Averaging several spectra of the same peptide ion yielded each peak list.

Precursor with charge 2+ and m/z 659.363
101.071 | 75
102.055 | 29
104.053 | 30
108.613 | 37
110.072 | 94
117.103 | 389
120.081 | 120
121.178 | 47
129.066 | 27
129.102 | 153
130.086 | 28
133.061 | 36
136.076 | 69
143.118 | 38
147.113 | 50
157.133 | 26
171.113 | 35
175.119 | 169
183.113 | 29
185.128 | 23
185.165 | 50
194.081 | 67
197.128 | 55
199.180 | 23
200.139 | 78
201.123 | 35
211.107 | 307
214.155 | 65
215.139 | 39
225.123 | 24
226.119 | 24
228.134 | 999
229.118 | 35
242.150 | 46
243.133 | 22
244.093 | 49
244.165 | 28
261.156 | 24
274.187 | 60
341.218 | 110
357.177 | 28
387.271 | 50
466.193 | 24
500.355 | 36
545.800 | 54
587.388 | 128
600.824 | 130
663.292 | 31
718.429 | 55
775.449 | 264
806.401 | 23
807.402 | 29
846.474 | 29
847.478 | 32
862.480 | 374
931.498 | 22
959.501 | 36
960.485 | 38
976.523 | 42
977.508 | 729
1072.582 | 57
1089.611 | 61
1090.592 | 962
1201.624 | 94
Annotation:
175.119  y1 +R
274.187  y2 +V
387.271  y3 +I
500.355  y4 +L
587.388  y5 +S
718.429  y6 +M
775.449  y7 +G
862.480  y8 +S
977.508  y9 +N[Deamidated]
1090.592  y10 +L
545.800  y10++
228.134  b2 +VQ
341.218  b3 +L
959.501  y9-H2O
960.485  y9-NH3
1072.582  y10-H2O
1201.624  y11-NH3
600.824  y11-H2O++
211.107  b2-NH3
200.139  a2
183.113  int(SL-H2O)
201.123  int(SL)
214.155  int(QL-CO)
229.118  int(LN[Deamidated])
242.150  int(QL)
357.177  int(QLN[Deamidated])
101.071  imm. Q
104.053  imm. M
Sequences that fit: {"VQLN[Deamidated]SGMSLIVR": "very strong, 99%"}
Calculated monoisotopic mass: 1316.7122 Da | Protein: RNA chaperone ProQ (proQ, P45577) | Order not fixed by the main ion series: V1-Q2

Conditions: Sample: Escherichia coli. Fragment ions were generated by HCD.